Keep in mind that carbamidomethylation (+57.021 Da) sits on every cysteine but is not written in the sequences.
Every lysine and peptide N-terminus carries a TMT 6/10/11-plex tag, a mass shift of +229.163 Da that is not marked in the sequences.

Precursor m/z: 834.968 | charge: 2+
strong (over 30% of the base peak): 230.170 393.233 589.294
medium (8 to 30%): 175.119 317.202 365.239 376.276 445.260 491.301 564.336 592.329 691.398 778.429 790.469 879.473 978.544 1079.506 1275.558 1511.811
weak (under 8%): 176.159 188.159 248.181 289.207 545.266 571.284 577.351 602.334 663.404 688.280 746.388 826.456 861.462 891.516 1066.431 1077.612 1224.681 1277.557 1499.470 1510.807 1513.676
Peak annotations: 230.170 (tag ion), 691.398 (b(4)), 592.329 (b(3)), 376.276 (y(1)), 879.473 (y(6)), 790.469 (b(5)), 445.260 (b(2)), 564.336 (a(3)), 978.544 (b(7)), 778.429 (y(5)), 317.202 (b(1)), 826.456 (precursor-17^2), 577.351 (y(3)), 663.404 (a(4)), 1077.612 (y(8)), 289.207 (a(1)), 891.516 (b(6)), 1224.681 (y(9)), 861.462 (y(6)-18)
Plausible peptides: {"SQFVVTSNSNK": 0.99}
Theoretical neutral mass: 1667.9248 Da; Cleavages seen: 9 of 10; Protein: Suppressor of tumorigenicity 14 protein (ST14, Q9Y5Y6); Order not shown by the fragments: S9-N10

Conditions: The biological material was derived from Homo sapiens. Sample conditions: material: lung tissue; clinical group: never-smoker lung adenocarcinoma without EGFR or ALK alteration; extract: tryptic peptides, high-pH reversed-phase fraction, global proteome; fraction: 10. Peptides were produced with trypsin as the protease. Mass spectrometer: Q Exactive. Fragmentation method: HCD.